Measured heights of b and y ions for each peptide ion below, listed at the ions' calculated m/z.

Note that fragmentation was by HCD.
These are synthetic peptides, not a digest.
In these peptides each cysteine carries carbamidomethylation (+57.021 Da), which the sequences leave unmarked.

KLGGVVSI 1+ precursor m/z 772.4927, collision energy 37
132.102 5 y1
219.134 29 y2
242.186 19 b2
299.208 100 b3
318.202 11 y3
356.229 21 b4
455.298 94 b5
554.366 42 b6
641.398 11 b7

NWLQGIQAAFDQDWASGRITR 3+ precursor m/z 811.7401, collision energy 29
175.119 8 y1
301.130 45 b2
414.214 33 b3
473.764 5 y8^2
531.278 1 y9^2
542.272 1 b4
595.307 17 y10^2
599.294 2 b5
652.821 3 y11^2
712.378 2 b6
726.355 5 y12^2
761.873 11 y13^2
797.392 19 y14^2
861.421 34 y15^2
917.963 13 y16^2
946.474 100 y17^2
1010.503 70 y18^2
1067.045 70 y19^2
1189.607 6 y10

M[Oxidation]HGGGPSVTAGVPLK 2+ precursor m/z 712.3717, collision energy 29
147.113 17 y1
260.197 4 y2
285.102 53 b2
342.123 12 b3
357.250 100 y3
399.145 3 b4
456.166 8 b5
456.318 2 y4
484.716 4 b11^2
513.340 4 y5
584.377 3 y6
638.854 22 y14^2
685.424 12 y7
739.319 8 b8
968.425 12 b11
968.578 11 y10
1025.599 3 y11
1067.494 42 b12
1082.620 13 y12
1139.642 53 y13
1276.701 3 y14
1277.631 4 b14

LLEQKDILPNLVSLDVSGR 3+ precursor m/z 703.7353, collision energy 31
175.119 2 y1
227.175 11 b2
232.140 2 y2
319.172 7 y3
356.218 3 b3
418.241 19 y4
484.277 3 b4
525.813 2 b9^2
533.268 24 y5
578.820 13 y11^2
582.835 10 b10^2
639.377 8 b11^2
646.352 19 y6
727.398 10 b6
733.384 100 y7
832.452 42 y8
840.483 16 b7
942.015 2 y17^2
945.536 10 y9
953.567 34 b8
1059.579 6 y10
1156.632 12 y11
1164.662 9 b10
1277.746 3 b11

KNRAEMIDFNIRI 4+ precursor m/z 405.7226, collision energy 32
132.102 40 y1
288.203 91 y2
300.167 40 b5^2
365.687 99 b6^2
401.287 84 y3
422.229 45 b7^2
479.742 100 b8^2
515.330 67 y4
553.277 5 b9^2
599.326 27 b5
662.398 9 y5
730.366 29 b6
843.451 4 b7
958.477 12 b8

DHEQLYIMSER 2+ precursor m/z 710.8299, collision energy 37
175.119 21 y1
253.093 100 b2
304.162 3 y2
382.136 33 b3
391.194 6 y3
510.194 14 b4
522.234 12 y4
623.278 6 b5
635.318 15 y5
653.316 2 y10^2
786.342 3 b6
798.381 30 y6
911.466 22 y7
1039.524 28 y8
1168.567 31 y9

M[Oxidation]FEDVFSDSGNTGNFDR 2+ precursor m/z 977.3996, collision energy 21
175.119 4 y1
290.146 9 y2
295.111 26 b2
424.154 17 b3
437.214 9 y3
539.181 35 b4
551.257 9 y4
608.279 17 y5
638.249 43 b5
709.326 13 y6
785.317 26 b6
823.369 9 y7
872.349 9 b7
880.391 22 y8
967.423 26 y9
987.376 9 b8
1074.408 9 b9
1082.450 22 y10
1169.482 70 y11
1245.473 9 b11
1316.550 100 y12
1346.521 9 b12
1415.619 13 y13
1530.646 22 y14
1659.688 9 y15